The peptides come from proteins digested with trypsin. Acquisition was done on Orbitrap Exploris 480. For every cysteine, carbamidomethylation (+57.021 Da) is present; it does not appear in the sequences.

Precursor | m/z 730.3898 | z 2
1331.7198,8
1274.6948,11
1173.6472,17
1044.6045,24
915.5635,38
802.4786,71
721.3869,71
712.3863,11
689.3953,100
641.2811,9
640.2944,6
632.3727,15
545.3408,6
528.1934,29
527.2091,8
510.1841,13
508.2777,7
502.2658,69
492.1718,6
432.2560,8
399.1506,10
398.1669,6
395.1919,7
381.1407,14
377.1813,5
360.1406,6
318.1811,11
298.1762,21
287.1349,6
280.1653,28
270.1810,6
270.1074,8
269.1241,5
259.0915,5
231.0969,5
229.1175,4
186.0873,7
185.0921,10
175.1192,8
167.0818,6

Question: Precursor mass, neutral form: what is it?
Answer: It is 1458.765 Da, since (m/z − 1.00728) × 2 gives that value.

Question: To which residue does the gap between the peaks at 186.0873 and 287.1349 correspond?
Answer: With a residue mass of 101.0477, threonine (T) matches the gap of 101.0476.

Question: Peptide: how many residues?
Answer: It has 14 residues.

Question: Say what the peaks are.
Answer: y1 = 175.12, b2 = 186.09, internal TE = 231.10, internal EE = 259.09, b3-H2O = 269.12, b3-NH3 = 270.11, b3 = 287.13, internal TEE = 360.14, b4-H2O = 398.17, b4-NH3 = 399.15, y4 = 432.26, b5-H2O = 527.21, b5-NH3 = 528.19, y5 = 545.34, y6 = 632.37, b6-H2O = 640.29, b6-NH3 = 641.28, y7 = 689.40, precursor-H2O^2 = 721.39, y8 = 802.48, y9 = 915.56, y10 = 1044.60, y11 = 1173.65, y12 = 1274.69, y13 = 1331.72

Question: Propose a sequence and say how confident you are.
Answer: QGTEELLGSLSGLR
Reliability: firm, 99%

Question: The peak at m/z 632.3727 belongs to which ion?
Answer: m/z 632.3727 is y6: the last 6 residues (SLSGLR), charge 1+.

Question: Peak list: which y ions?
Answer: y1, y4, y5, y6, y7, y8, y9, y10, y11, y12 and y13.